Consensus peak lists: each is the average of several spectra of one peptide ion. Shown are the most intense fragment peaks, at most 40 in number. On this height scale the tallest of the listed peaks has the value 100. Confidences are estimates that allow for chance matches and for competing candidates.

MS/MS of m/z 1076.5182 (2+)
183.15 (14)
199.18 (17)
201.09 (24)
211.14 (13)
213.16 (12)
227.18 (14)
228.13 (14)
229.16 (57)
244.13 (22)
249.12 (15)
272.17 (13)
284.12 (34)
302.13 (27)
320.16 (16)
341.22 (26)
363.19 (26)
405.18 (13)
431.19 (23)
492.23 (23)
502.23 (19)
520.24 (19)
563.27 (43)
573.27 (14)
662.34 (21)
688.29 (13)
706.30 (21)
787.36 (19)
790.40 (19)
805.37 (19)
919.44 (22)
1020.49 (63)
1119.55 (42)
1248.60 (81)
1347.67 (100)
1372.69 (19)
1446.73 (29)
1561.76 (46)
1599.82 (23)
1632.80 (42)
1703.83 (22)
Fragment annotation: 1347.67 is y12, 1248.60 is y11, 1020.49 is y9, 1561.76 is y14, 563.27 is y5, 1119.55 is y10, 1632.80 is y15, 284.12 is b3-H2O, 1446.73 is y13, 302.13 is b3, 363.19 is y3, 201.09 is b2, 492.23 is y4, 431.19 is b4-H2O, 919.44 is y8, 1703.83 is y16, 662.34 is y6, 706.30 is b7, 790.40 is y7, 502.23 is b5-H2O, 805.37 is b8, 520.24 is b5, 787.36 is b8-H2O, 320.16 is int. TFA, 249.12 is int. TF, 228.13 is int. QV, 573.27 is b6-H2O, 688.29 is b7-H2O, 405.18 is int. FAAD
Sequences that fit:
1. AETFAADVVEVTEQVAESEK (prob. 0.99)
PTMs: none
Chemical formula: C92H146N22O37
Theoretical neutral mass: 2151.0219 Da
Intensity explained: 79%
Bond coverage: 16 of 19
Protein: Signal recognition particle receptor FtsY (ftsY, P10121)
Taxon: Escherichia coli
Residues the ladder does not order: A1-E2, S18-K20

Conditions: Organism of origin: Escherichia coli. Method used for fragmentation: HCD.